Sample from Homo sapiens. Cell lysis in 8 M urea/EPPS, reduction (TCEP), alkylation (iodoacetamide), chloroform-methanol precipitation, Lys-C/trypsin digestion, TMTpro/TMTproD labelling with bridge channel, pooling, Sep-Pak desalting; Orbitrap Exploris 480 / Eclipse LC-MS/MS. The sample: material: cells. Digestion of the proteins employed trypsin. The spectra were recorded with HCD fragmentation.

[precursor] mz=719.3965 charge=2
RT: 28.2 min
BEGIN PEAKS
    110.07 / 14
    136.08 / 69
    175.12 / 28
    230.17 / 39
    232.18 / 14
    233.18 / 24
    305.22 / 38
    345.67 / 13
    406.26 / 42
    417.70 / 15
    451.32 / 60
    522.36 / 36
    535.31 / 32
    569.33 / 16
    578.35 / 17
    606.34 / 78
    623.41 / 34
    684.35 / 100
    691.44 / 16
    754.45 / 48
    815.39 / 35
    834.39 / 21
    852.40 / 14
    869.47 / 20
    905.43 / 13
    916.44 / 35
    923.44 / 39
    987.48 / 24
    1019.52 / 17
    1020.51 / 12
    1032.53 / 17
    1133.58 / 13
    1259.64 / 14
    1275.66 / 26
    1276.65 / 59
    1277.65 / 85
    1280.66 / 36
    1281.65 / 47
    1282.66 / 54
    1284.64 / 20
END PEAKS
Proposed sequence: [+304.2071]-TYDMTAK[+304.2071]
Confidence: high
Formula: C51[13C]14H106N10[15N]4O19S; Calculated monoisotopic mass: 1436.7830 Da; Error: -3.2 ppm; Bond coverage: 6 of 6; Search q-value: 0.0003; From protein: Intermembrane lipid transfer protein VPS13C (VPS13C, Q709C8); Protein positions: 1465-1471; Measured neutral mass: 1436.778 Da
Peaks accounted for:
BEGIN PEAKS
    110.07 / 14 unassigned
    136.08 / 69 Imm-Y
    175.12 / 28 unassigned
    230.17 / 39 unassigned
    232.18 / 14 unassigned
    233.18 / 24 unassigned
    305.22 / 38 whole tag
    345.67 / 13 unassigned
    406.26 / 42 b1
    417.70 / 15 unassigned
    451.32 / 60 y1
    522.36 / 36 y2
    535.31 / 32 unassigned
    569.33 / 16 b2
    578.35 / 17 unassigned
    606.34 / 78 unassigned
    623.41 / 34 y3
    684.35 / 100 b3
    691.44 / 16 unassigned
    754.45 / 48 y4
    815.39 / 35 b4
    834.39 / 21 unassigned
    852.40 / 14 unassigned
    869.47 / 20 y5
    905.43 / 13 unassigned
    916.44 / 35 b5
    923.44 / 39 unassigned
    987.48 / 24 b6
    1019.52 / 17 unassigned
    1020.51 / 12 unassigned
    1032.53 / 17 y6
    1133.58 / 13 unassigned
    1259.64 / 14 unassigned
    1275.66 / 26 unassigned
    1276.65 / 59 unassigned
    1277.65 / 85 unassigned
    1280.66 / 36 unassigned
    1281.65 / 47 unassigned
    1282.66 / 54 unassigned
    1284.64 / 20 unassigned
END PEAKS